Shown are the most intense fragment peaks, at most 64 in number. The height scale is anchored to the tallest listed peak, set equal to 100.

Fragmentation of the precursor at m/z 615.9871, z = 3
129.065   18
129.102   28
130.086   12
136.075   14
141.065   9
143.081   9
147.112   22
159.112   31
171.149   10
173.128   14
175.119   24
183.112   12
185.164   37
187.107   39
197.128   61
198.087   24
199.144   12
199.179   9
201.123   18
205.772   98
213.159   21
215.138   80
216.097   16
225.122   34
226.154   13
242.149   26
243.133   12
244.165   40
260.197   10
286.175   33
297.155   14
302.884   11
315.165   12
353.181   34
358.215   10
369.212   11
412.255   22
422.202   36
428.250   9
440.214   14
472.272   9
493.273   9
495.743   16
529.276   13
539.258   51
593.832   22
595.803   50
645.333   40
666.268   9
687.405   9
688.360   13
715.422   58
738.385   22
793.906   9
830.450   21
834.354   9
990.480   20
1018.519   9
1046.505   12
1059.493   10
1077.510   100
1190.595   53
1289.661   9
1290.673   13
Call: ELQSVVLSC(+57.02)DFRPAPK
Conf.: very high
Theoretical neutral mass: 1844.9455 Da
Precursor error: -3.2 ppm
Matched intensity: 73%
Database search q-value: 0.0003
Source protein: Obscurin (Obscn, A2AAJ9)
Species: Mus musculus
Neutral mass: 1844.939 Da
Labelled peaks:
129.065   18 none
129.102   28 y1-H2O
130.086   12 y1-NH3
136.075   14 none
141.065   9 none
143.081   9 none
147.112   22 y1
159.112   31 internal SV-CO
171.149   10 internal VV-CO
173.128   14 internal LS-CO
175.119   24 none
183.112   12 internal LS-H2O
185.164   37 internal VL-CO
187.107   39 internal SV
197.128   61 none
198.087   24 internal QS-H2O
199.144   12 internal VV
199.179   9 none
201.123   18 internal LS
205.772   98 none
213.159   21 internal VL
215.138   80 a2
216.097   16 internal QS
225.122   34 b2-H2O
226.154   13 y2-H2O
242.149   26 internal LQ
243.133   12 b2
244.165   40 y2
260.197   10 none
286.175   33 internal SVV
297.155   14 internal QSV-H2O
302.884   11 none
315.165   12 internal QSV
353.181   34 b3-H2O
358.215   10 y6²⁺
369.212   11 none
412.255   22 y4
422.202   36 none
428.250   9 internal LQSV
440.214   14 b4-H2O
472.272   9 none
493.273   9 none
495.743   16 y8²⁺
529.276   13 none
539.258   51 y9²⁺
593.832   22 none
595.803   50 y10²⁺
645.333   40 y11²⁺
666.268   9 none
687.405   9 none
688.360   13 none
715.422   58 y6
738.385   22 y13²⁺
793.906   9 y14-NH3²⁺
830.450   21 y7
834.354   9 none
990.480   20 y8
1018.519   9 none
1046.505   12 none
1059.493   10 y9-H2O
1077.510   100 y9
1190.595   53 y10
1289.661   9 y11
1290.673   13 y11+i

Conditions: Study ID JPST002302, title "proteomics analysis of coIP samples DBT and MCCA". Derived from Mus musculus. The sample: genotype: wild type; treatment: anti-MCCA antibody pull-down. Proteolytic enzyme: trypsin. Spectra were recorded on Q Exactive using HCD fragmentation.